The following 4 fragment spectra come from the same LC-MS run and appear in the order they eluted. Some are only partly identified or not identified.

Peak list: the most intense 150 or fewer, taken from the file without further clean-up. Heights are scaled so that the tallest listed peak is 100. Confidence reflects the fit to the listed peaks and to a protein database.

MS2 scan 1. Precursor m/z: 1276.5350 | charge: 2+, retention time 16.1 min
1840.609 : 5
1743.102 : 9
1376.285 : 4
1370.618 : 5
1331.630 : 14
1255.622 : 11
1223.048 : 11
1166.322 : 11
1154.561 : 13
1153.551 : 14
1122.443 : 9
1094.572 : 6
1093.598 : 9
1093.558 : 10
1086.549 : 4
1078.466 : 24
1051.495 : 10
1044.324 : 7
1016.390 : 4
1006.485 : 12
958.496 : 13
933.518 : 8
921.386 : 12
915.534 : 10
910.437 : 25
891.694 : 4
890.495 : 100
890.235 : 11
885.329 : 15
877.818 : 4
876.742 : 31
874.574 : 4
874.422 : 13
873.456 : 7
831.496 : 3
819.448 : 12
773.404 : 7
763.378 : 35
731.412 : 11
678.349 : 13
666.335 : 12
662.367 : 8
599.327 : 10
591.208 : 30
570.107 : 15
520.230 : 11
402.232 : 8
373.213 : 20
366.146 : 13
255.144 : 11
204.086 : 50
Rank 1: no reliable match

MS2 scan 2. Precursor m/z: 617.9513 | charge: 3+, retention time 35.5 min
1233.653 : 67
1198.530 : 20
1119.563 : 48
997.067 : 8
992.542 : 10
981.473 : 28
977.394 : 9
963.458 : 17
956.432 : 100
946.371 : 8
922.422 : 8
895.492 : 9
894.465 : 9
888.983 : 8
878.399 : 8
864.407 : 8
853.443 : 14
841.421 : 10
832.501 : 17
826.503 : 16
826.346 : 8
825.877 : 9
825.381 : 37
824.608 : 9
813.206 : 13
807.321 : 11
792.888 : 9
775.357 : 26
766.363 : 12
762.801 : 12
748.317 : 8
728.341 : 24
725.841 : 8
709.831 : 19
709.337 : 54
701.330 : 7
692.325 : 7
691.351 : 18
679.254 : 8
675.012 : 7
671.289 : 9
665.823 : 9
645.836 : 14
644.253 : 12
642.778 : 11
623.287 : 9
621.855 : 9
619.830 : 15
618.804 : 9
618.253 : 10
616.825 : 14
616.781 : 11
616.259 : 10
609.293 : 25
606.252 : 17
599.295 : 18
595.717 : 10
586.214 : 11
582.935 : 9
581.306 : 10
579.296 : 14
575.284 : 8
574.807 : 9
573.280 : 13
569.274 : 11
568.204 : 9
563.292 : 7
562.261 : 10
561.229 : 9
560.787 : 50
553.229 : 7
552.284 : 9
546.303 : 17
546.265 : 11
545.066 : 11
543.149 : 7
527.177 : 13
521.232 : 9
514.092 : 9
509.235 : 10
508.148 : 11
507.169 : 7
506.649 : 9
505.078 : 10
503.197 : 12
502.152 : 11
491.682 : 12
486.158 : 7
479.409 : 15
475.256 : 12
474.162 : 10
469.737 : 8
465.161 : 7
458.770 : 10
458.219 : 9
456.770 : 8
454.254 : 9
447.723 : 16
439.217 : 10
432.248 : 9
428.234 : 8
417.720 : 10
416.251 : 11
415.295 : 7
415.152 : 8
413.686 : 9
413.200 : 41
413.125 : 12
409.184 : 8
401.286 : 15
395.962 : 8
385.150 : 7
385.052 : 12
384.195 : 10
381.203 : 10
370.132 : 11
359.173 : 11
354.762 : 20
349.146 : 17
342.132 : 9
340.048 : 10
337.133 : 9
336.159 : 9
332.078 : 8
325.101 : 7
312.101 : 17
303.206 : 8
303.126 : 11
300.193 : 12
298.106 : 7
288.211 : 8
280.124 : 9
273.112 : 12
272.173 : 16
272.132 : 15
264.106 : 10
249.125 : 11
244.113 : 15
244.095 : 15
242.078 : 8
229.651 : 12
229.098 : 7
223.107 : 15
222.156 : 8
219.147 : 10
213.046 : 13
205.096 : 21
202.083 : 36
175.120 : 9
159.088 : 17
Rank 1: not identified

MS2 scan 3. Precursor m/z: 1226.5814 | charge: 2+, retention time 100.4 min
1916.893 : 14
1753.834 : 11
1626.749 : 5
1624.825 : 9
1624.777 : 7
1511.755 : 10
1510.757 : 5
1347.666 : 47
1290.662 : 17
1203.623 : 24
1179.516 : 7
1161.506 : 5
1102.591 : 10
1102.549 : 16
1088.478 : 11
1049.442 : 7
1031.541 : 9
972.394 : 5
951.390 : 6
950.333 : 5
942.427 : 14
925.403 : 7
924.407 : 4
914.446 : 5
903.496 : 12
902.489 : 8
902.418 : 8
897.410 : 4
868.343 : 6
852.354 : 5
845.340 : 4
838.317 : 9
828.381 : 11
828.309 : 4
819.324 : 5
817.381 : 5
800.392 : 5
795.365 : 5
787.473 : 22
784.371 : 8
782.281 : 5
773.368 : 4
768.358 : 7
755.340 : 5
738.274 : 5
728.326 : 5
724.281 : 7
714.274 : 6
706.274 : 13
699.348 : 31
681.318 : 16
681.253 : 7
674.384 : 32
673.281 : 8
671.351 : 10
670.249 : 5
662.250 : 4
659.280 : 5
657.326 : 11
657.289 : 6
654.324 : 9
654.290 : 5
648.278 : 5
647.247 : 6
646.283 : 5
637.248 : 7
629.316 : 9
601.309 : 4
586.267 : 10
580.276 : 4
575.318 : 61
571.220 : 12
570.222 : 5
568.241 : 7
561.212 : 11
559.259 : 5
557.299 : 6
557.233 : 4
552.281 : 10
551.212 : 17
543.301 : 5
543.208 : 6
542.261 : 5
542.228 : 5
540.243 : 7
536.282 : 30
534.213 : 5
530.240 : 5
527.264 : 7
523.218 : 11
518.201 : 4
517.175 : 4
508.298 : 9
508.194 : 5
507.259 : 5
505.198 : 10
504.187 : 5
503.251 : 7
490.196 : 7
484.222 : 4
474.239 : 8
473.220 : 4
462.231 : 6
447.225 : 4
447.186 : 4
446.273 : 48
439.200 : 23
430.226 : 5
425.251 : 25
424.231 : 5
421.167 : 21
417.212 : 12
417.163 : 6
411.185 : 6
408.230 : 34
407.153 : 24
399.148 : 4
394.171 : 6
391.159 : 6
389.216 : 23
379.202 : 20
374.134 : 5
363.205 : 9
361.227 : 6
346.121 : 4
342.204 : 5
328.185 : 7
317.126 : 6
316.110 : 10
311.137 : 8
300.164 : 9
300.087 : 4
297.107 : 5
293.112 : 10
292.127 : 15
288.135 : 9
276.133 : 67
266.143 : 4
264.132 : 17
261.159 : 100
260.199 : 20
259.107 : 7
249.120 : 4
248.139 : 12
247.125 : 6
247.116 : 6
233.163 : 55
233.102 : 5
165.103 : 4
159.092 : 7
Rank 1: FLFQYENYGSTAEDIVEWLK, very high, 99%
Mods: none | Molecular formula: C116H162N24O35 | Share of listed intensity explained: 54% | Protein: Protein disulfide-isomerase A5 (Pdia5, Q5I0H9) | Residues the ladder does not order: F1-L2, L19-K20
Explained peaks:
159.092 imm(W)
233.163 a2
248.139 internal FQ-28
260.199 y2
261.159 b2
264.132 internal QY-28
276.133 internal FQ
292.127 internal QY
293.112 internal YE
328.185 internal DIV
342.204 internal IVE
389.216 internal LFQ
407.153 internal YEN
408.230 b3
417.163 internal TAED
439.200 internal FQY
446.273 y3
536.282 b4
552.281 internal LFQY
557.299 y4-18
568.241 internal FQYE
570.222 internal YENY
575.318 y4
671.351 a5
674.384 y5
699.348 b5
787.473 y6
800.392 a6
828.381 b6
902.489 y7
924.407 b7-18
925.403 b7-17
942.427 b7
1031.541 y8
1088.478 b8-17
1102.591 y9
1203.623 y10
1290.662 y11
1347.666 y12
1510.757 y13
1624.777 y14
1753.834 y15
1916.893 y16

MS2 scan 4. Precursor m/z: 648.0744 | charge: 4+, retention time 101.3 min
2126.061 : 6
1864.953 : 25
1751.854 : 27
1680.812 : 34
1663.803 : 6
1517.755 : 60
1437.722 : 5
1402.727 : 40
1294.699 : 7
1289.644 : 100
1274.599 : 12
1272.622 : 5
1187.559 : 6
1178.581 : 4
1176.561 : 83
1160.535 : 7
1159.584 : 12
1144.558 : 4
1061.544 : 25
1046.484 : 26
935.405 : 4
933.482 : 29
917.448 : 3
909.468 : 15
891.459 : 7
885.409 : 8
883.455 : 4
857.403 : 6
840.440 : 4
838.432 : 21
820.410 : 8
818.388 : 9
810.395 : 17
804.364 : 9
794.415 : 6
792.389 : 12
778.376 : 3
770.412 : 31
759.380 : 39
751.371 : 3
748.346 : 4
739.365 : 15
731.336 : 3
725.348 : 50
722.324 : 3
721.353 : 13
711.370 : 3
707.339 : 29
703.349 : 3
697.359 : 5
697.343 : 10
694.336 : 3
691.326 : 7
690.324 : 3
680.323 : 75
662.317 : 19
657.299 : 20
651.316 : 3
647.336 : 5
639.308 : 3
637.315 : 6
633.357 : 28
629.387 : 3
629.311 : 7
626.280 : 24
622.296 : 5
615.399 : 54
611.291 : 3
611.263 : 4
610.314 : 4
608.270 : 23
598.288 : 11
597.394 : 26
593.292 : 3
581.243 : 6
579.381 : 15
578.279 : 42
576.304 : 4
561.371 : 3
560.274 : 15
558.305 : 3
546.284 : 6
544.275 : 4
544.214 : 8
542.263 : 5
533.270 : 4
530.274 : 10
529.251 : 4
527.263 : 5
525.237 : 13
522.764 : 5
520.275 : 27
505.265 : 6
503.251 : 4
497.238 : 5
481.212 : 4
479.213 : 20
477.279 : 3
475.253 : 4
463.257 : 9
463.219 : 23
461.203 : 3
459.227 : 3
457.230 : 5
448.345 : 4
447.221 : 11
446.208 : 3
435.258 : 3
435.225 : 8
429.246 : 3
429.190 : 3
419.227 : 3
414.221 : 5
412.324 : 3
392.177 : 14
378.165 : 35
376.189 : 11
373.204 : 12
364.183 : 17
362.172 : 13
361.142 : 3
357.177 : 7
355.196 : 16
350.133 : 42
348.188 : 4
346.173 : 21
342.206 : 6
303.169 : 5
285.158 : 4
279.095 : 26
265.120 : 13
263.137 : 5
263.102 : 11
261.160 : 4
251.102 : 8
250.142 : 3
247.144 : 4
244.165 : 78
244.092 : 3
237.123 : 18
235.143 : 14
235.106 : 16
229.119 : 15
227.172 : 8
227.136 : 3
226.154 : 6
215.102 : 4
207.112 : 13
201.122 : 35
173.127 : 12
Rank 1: VTYVDFLAYDILDQYHIFEPK, very high, 99%
Mods: none | Molecular formula: C125H177N25O35 | Share of listed intensity explained: 63% | Residues the ladder does not order: V1-T2, P20-K21
Explained peaks:
173.127 a2
201.122 b2
207.112 internal AY-28
215.102 internal VD
226.154 y2-18
227.136 y2-17
227.172 internal IL
229.119 internal DI
235.106 internal AY
235.143 internal YV-28
244.092 internal DQ
244.165 y2
251.102 internal YD-28
261.160 internal FL
263.102 internal DF
263.137 internal YV
279.095 internal YD
346.173 b3-18
348.188 internal LAY
350.133 internal AYD
355.196 y3-18
357.177 internal LDQ
364.183 b3
373.204 y3
378.165 internal YVD
392.177 internal YDI
435.258 a4
447.221 internal DFLA
457.230 internal DILD
463.219 internal LAYD
463.257 b4
475.253 internal VDFL
479.213 internal TYVD
503.251 y4-17
505.265 internal YDIL
520.275 y4
522.764 y8-17^2
544.214 internal DQYH
560.274 b5-18
578.279 b5
633.357 y5
707.339 b6-18
725.348 b6
759.380 y12^2
770.412 y6
820.410 b7-18
838.432 b7
891.459 b8-18
909.468 b8
933.482 y7
1061.544 y8
1176.561 y9
1187.559 b10
1272.622 y10-17
1289.644 y10
1402.727 y11
1517.755 y12
1663.803 y13-17
1680.812 y13
1751.854 y14
1864.953 y15

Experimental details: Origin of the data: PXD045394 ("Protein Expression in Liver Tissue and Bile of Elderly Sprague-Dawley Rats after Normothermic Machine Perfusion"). The sample is from Rattus norvegicus. Sample details: strain: Sprague-Dawley; material: liver tissue. enzyme=trypsin. Which instrument? impact II.